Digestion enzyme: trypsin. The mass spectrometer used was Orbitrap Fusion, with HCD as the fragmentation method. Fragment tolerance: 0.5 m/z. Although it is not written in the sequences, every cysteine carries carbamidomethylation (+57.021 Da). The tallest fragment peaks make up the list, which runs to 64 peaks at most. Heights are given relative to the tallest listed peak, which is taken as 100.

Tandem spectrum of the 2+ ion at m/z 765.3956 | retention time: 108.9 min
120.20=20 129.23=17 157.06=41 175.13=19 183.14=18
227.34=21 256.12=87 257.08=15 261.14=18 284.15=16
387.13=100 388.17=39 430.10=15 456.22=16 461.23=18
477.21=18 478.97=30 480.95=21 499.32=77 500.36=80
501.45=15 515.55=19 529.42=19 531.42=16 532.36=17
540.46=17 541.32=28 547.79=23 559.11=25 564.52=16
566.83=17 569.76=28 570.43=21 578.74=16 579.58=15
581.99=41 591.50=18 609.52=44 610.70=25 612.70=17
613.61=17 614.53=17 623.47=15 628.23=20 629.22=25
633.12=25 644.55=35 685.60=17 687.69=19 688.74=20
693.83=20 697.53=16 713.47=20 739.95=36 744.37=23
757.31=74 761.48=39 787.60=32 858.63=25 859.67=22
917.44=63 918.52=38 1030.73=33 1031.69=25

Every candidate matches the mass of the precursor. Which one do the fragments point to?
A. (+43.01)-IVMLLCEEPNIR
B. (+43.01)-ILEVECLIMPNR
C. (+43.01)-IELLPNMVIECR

Answer: A ((+43.01)-IVMLLCEEPNIR). The b and y ion matches total 13 for A, 4 for B and 5 for C.

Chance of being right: 0.90
Labelled peaks:
mz,ion
129.23,a1
157.06,b1
175.13,y1
256.12,b2
387.13,b3
499.32,y4
500.36,b4
501.45,b4 13C
613.61,b5
628.23,y5
757.31,y6
917.44,y7
918.52,y7 13C
1030.73,y8
1031.69,y8 13C